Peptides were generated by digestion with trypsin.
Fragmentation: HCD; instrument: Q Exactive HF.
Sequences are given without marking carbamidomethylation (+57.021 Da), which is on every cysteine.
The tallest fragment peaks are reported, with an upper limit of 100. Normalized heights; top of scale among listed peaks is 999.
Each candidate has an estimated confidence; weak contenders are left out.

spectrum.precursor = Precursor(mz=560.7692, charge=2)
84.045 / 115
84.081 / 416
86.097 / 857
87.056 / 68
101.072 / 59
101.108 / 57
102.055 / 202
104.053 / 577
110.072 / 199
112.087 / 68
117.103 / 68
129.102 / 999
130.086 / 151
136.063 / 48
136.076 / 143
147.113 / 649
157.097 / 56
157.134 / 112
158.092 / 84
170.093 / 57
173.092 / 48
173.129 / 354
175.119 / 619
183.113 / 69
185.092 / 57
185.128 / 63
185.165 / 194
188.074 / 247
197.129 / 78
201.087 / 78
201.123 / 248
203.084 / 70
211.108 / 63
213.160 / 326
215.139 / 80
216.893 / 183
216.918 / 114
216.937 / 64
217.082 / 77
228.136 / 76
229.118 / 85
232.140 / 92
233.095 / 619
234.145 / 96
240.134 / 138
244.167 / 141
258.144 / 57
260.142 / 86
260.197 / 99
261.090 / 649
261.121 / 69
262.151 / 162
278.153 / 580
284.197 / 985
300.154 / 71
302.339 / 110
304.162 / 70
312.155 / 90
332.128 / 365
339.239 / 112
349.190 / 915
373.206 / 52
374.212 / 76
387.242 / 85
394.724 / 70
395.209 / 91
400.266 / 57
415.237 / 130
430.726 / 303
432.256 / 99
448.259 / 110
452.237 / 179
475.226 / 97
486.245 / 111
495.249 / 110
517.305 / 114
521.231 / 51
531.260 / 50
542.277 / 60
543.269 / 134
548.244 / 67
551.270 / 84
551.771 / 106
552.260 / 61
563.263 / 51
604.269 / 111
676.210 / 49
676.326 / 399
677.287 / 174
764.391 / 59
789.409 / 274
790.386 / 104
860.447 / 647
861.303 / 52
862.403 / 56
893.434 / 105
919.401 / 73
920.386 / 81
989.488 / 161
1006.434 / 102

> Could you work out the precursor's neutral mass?
1119.524 Da, from (m/z − 1.00728) × 2.

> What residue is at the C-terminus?
R, arginine.

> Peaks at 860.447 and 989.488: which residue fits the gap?
The step is 129.041; glutamate (E) has residue mass 129.043 and matches it.

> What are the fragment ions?
84.045 immonium E-H2O, 84.081 immonium K-NH3, 86.097 immonium L/I, 101.108 immonium K, 102.055 immonium E, 104.053 immonium M, 112.087 immonium R-NH3, 158.092 y1-NH3, 175.119 y1, 233.095 a2, 261.090 b2, 300.154 internal-ALD, 304.162 y2, 332.128 b3, 395.209 y6++, 430.726 y7++, 432.256 y3, 486.245 y8-H2O++, 495.249 y8++, 552.260 precursor-NH3++, 676.326 y5, 789.409 y6, 860.447 y7, 989.488 y8

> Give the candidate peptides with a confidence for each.
MEALDEKER
Chance of being right: 99%